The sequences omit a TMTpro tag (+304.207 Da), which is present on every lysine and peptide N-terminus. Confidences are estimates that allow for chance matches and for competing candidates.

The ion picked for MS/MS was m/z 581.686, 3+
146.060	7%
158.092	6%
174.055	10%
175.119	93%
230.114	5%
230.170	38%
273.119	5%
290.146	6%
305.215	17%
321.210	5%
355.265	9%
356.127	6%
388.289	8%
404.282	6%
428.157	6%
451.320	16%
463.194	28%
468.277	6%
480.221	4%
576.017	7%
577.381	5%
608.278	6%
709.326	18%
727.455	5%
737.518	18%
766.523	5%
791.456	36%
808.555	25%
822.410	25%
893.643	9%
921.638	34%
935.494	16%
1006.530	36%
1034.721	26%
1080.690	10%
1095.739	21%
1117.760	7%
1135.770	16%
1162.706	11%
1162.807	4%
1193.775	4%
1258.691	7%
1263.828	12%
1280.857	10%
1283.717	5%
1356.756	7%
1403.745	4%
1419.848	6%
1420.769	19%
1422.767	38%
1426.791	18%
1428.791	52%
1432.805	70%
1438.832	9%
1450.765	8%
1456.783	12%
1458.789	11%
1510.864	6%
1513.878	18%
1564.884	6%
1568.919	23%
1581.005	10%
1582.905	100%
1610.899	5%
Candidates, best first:
1) KAILTQW[Trp->Kynurenin]DR [strong, 90%]
Share of listed intensity explained: 40% | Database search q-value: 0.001 | Stretches of unproven order: none
Ions assigned:
146.060	7% (?)
158.092	6% (y1-NH3)
174.055	10% (?)
175.119	93% (y1)
230.114	5% (?)
230.170	38% (?)
273.119	5% (y2-NH3)
290.146	6% (y2)
305.215	17% (intact tag)
321.210	5% (?)
355.265	9% (?)
356.127	6% (?)
388.289	8% (?)
404.282	6% (?)
428.157	6% (?)
451.320	16% (?)
463.194	28% (y3-NH3)
468.277	6% (?)
480.221	4% (y3)
576.017	7% (?)
577.381	5% (?)
608.278	6% (y4)
709.326	18% (y5)
727.455	5% (b7++)
737.518	18% (b1)
766.523	5% (?)
791.456	36% (?)
808.555	25% (b2)
822.410	25% (y6)
893.643	9% (a3)
921.638	34% (b3)
935.494	16% (y7)
1006.530	36% (y8)
1034.721	26% (b4)
1080.690	10% (?)
1095.739	21% (?)
1117.760	7% (b5-H2O)
1135.770	16% (b5)
1162.706	11% (?)
1162.807	4% (?)
1193.775	4% (?)
1258.691	7% (?)
1263.828	12% (b6)
1280.857	10% (?)
1283.717	5% (?)
1356.756	7% (?)
1403.745	4% (?)
1419.848	6% (?)
1420.769	19% (?)
1422.767	38% (?)
1426.791	18% (?)
1428.791	52% (?)
1432.805	70% (?)
1438.832	9% (?)
1450.765	8% (?)
1456.783	12% (?)
1458.789	11% (?)
1510.864	6% (?)
1513.878	18% (?)
1564.884	6% (?)
1568.919	23% (b8)
1581.005	10% (?)
1582.905	100% (?)
1610.899	5% (?)

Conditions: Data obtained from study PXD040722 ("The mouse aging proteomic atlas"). This sample is of Mus musculus origin. Sample conditions: strain: C57BL/6J; genotype: wild type; mixed in run: ages 6, 15, 24 and 30 months. Proteolysis was carried out with trypsin. Spectra from Orbitrap Fusion Lumos.